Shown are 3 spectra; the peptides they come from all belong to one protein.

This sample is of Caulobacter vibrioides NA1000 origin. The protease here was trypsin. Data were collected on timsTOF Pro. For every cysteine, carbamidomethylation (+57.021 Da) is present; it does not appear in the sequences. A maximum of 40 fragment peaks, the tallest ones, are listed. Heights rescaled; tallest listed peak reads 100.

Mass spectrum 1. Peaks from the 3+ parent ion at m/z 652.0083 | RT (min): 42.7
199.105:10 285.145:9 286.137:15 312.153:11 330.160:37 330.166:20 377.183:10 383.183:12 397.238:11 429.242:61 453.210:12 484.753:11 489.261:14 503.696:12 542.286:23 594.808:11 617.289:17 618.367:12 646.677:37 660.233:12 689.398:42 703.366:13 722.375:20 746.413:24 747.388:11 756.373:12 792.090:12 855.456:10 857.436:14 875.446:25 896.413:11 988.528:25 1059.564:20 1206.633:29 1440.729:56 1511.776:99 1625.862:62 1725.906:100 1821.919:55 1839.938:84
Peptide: LDTLASFFAIEEKPTGSK
How sure: confident
Alternatives: none
Peak identities: 1725.906: y16 | 1511.776: y14 | 1440.729: y13 | 1206.633: y11 | 875.446: y8 | 988.528: y9 | 746.413: y7 | 542.286: y15+++ | 330.166: b3 | 1059.564: y10 | 489.261: y5 | 857.436: y8-H2O | 453.210: ASFF internal | 747.388: y14-H2O++ | 312.153: b3-H2O | 594.808: y11-H2O++

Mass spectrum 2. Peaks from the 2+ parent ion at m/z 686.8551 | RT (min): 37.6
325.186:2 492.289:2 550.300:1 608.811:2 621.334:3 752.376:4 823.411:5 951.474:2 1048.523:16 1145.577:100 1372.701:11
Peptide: VGAPPQAMEGFLR
How sure: confident
Alternatives: none
Peak identities: 1145.577: y10 | 1048.523: y9 | 1372.701: parent | 823.411: y7 | 752.376: b8 | 621.334: b7 | 608.811: y11++ | 951.474: y8 | 492.289: y4 | 325.186: b4 | 550.300: b6

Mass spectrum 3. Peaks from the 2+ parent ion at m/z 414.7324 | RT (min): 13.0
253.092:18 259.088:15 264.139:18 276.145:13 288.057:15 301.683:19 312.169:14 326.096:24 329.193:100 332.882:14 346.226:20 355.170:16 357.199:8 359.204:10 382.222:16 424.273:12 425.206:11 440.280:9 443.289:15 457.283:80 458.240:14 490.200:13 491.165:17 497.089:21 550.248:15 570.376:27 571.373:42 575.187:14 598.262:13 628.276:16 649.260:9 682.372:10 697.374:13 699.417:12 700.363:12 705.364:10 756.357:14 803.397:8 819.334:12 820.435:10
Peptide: EELKGPR
How sure: confident
Alternatives: none
Peak identities: 329.193: y3 | 457.283: y4 | 570.376: y5 | 259.088: b2 | 312.169: y3-NH3 | 699.417: y6

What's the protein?
Glycine--tRNA ligase beta subunit (glyS, A0A0H3C804).

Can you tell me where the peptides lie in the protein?
EELKGPR (68-74), VGAPPQAMEGFLR (75-87), LDTLASFFAIEEKPTGSK (447-464).

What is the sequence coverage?
5% coverage, from 38 of 692 residues.